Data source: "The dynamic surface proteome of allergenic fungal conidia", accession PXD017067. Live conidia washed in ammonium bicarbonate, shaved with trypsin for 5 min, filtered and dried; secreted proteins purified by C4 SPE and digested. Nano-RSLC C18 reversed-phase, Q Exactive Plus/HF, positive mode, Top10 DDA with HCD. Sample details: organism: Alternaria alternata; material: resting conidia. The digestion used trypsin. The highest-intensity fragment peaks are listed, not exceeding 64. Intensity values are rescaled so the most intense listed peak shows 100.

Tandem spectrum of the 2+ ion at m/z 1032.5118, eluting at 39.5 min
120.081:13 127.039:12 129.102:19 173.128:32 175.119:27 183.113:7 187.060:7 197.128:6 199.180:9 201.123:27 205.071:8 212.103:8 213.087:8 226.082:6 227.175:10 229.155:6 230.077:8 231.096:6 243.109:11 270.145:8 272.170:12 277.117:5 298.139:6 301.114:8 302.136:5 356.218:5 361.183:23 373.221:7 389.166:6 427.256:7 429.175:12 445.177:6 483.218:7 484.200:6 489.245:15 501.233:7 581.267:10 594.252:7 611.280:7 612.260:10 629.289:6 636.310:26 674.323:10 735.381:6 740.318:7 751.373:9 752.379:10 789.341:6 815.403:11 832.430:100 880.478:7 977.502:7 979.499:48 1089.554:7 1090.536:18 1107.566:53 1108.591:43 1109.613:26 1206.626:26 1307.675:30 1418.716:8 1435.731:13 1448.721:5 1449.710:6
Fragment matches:
120.081  immonium F
173.128  a2
175.119  y1
183.113  b2-H2O
197.128  internal-PV
201.123  b2
230.077  internal-DN
243.109  internal-NQ
301.114  internal-ADN
361.183  y3
429.175  internal-ADNQ
483.218  b5-H2O
484.200  b5-NH3
489.245  y4
501.233  b5
611.280  b6-H2O
612.260  b6-NH3
629.289  b6
636.310  y5
735.381  y6
740.318  b7-NH3
815.403  y7-NH3
832.430  y7
979.499  y8
1089.554  y9-H2O
1090.536  y9-NH3
1107.566  y9
1206.626  y10
1307.675  y11
1418.716  y12-NH3
1435.731  y12
Best candidate: TVADNQQTVQFPVFQGER - 0.99
Molecular formula: C90H138N26O30; Calculated monoisotopic mass: 2063.0072 Da; Intensity explained: 65%; Bond coverage: 13 of 17; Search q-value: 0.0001; Measured neutral mass: 2063.009 Da; Cleavage: one end was not made by the enzyme